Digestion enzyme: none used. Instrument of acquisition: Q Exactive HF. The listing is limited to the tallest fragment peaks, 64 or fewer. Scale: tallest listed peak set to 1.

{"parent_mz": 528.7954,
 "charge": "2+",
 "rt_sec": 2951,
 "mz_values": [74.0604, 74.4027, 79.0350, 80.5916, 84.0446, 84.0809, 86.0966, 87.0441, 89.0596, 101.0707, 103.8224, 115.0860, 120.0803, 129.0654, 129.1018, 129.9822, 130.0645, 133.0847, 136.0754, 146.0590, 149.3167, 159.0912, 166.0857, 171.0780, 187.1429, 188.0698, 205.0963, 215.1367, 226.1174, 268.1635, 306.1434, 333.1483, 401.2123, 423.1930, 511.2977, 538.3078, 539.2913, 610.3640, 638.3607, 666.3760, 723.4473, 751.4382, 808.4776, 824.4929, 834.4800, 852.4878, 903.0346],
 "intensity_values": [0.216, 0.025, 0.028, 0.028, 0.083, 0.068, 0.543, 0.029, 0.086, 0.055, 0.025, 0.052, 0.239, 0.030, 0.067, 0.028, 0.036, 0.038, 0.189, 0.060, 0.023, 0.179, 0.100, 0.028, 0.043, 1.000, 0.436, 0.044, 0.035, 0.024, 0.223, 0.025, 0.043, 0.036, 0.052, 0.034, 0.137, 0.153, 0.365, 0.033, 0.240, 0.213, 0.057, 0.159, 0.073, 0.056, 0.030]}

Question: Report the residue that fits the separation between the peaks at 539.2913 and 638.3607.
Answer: Taking the difference yields 99.0694, in agreement with valine (V), residue mass 99.0684.

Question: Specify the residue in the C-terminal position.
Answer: Tryptophan, written W.

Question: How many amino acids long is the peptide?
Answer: Peptide length = 9 residues.

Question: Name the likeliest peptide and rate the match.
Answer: (pyro)-QARTVVLTW
Confidence: almost certain, 99%

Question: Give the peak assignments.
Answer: {"74.0604": "imm T", "84.0446": "a(1)", "86.0966": "imm L/I", "101.0707": "imm Q", "159.0912": "imm W", "187.1429": "int(LT-CO)", "205.0963": "y(1)", "215.1367": "int(LT)", "306.1434": "y(2)", "401.2123": "y(3)-H2O", "423.1930": "b(4)-NH3", "511.2977": "a(5)", "539.2913": "b(5)", "610.3640": "a(6)", "638.3607": "b(6)", "723.4473": "a(7)", "751.4382": "b(7)", "824.4929": "a(8)", "834.4800": "b(8)-H2O", "852.4878": "b(8)"}

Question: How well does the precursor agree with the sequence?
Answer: We calculate m/z 528.7955, so the error is -0.1 ppm.